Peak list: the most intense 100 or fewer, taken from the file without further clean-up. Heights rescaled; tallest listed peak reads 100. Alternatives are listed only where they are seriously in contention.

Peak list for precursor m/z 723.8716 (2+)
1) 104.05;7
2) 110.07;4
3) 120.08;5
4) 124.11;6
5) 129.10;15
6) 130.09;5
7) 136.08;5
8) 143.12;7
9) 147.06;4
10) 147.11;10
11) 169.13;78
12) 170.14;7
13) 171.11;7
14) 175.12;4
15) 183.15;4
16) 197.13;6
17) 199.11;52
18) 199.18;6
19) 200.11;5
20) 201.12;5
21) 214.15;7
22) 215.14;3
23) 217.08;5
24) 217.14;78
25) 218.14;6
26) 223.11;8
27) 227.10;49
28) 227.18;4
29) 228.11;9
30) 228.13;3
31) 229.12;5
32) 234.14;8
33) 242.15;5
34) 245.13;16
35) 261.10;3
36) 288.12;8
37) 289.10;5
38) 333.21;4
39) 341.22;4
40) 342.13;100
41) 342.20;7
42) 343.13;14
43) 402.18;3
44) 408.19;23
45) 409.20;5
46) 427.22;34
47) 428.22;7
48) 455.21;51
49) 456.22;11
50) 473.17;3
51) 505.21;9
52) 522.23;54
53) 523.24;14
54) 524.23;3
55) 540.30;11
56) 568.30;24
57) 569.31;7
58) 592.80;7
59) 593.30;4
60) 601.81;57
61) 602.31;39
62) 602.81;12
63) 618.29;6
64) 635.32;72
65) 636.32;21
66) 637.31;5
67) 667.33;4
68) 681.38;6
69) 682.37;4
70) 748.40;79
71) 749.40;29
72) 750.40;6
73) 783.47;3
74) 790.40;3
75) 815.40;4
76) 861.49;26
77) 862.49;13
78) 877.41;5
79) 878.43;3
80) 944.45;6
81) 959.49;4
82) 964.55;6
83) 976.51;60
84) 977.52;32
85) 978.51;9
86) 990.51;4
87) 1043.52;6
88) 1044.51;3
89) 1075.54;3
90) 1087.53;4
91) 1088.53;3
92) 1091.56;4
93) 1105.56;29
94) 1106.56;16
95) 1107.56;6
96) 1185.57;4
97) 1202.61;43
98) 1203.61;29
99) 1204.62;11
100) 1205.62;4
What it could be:
1) IMPEDIIINC(+71.04)SK (90%)
Modifications: propionamide on C10 | Share of listed intensity explained: 81% | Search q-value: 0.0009 | From protein: DNA topoisomerase 1 (TOP1, P11387) | Protein positions: 377-388 | Protein's organism: Homo sapiens | Observed mass: 1445.729 Da
Peaks accounted for:
y1	147.11
y2	234.14
y3	408.19
y4	522.23
y5	635.32
y6	748.40
y7	861.49
y8	976.51
y9	1105.56
y10	1202.61
y10²⁺	601.81
y11²⁺	667.33
b2	245.13
y1-H2O	129.10
y1-NH3	130.09
y4-NH3	505.21
y5-NH3	618.29
y8-NH3	959.49
y10-H2O²⁺	592.80
y10-NH3²⁺	593.30
a2	217.14
int PE-CO	199.11
int II-CO	199.18
int DI-CO	201.12
int PE	227.10
int II	227.18
int IN	228.13
int DI	229.12
int NC(+71.04)-CO	261.10
int NC(+71.04)	289.10
int IIN	341.22
int PED	342.13
int DII	342.20
int INC(+71.04)	402.18
int PEDI	455.21
int MPED	473.17
int PEDII	568.30
int PEDIII	681.38
immonium M	104.05
int PE-CO isotope	200.11
a2 isotope	218.14
int PE isotope	228.11
int PED isotope	343.13
y3 isotope	409.20
int PEDI isotope	456.22
y4 isotope	523.24
int PEDII isotope	569.31
y10²⁺ isotope	602.31
y10²⁺ 2nd isotope	602.81
y5 isotope	636.32
y6 isotope	749.40
y6 2nd isotope	750.40
y7 isotope	862.49
y8 isotope	977.52
y8 2nd isotope	978.51
y9 isotope	1106.56
y9 2nd isotope	1107.56
y10 isotope	1203.61
y10 2nd isotope	1204.62
y10 3rd isotope	1205.62

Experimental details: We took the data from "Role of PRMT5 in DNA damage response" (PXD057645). Derived from Homo sapiens. Conditions of this sample: treatment: untreated. Peptides were generated by digestion with trypsin. Fragmentation was carried out by HCD, with Orbitrap Exploris 240 as the instrument.